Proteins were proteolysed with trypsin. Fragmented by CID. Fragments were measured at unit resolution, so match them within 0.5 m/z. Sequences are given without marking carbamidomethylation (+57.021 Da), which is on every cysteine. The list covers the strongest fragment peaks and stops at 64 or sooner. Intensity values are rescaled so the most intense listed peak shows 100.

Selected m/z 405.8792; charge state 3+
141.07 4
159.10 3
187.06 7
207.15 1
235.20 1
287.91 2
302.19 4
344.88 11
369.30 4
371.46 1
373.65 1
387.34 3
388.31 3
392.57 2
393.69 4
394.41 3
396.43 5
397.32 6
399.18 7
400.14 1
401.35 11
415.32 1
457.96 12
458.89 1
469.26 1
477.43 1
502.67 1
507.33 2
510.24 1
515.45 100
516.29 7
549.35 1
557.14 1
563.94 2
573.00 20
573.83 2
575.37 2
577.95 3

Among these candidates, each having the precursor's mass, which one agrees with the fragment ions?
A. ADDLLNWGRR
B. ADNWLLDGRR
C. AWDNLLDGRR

A fits best.

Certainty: 99%
Ions assigned: b2 at 187.06; b3 at 302.19; y5^2 at 344.88; y6^2 at 401.35; y7^2 at 457.96; y8^2 at 515.45; y9^2 at 573.00